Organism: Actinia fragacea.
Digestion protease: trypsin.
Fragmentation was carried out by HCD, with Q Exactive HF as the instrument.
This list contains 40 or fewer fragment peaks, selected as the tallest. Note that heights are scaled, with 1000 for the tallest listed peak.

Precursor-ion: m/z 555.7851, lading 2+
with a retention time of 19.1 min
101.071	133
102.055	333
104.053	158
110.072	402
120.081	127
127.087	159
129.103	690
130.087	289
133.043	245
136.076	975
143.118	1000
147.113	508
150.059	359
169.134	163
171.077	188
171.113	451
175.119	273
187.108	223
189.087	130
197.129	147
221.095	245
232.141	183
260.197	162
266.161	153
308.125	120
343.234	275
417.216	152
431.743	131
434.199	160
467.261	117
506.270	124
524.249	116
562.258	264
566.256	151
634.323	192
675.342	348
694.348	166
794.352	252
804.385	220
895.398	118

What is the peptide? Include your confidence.
GLEEHKPVAM (0.99)

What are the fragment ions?
102.06 immonium E, 104.05 immonium M, 110.07 immonium H, 143.12 a2, 150.06 y1, 171.11 b2, 221.10 y2, 417.22 y4, 524.25 EEHK internal, 566.26 b5, 694.35 b6

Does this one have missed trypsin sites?
Count: 0.

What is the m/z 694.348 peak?
Peak m/z 694.348 -> b6: the first 6 residues (GLEEHK), charge 1+.